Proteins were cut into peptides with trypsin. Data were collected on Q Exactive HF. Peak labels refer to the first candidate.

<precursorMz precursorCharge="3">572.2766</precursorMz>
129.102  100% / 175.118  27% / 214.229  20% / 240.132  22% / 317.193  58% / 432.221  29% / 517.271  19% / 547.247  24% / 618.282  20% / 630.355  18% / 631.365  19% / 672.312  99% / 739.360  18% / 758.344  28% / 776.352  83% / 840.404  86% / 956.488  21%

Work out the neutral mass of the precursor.
Neutral mass = 3 × (m/z − 1.00728) = 1713.808 Da.

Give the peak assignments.
175.12 [y1], 317.19 [y3], 432.22 [y4], 547.25 [y5], 618.28 [y6], 672.31 [b6], 758.34 [y8-18], 776.35 [y8], 840.40 [b8]

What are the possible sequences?
  TMRPADPAVGTADDAAR [confident, 99%]

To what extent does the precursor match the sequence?
The calculated m/z equals 572.2774; accordingly, the error equals -1.4 ppm.

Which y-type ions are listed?
y1, y3, y4, y5, y6 and y8.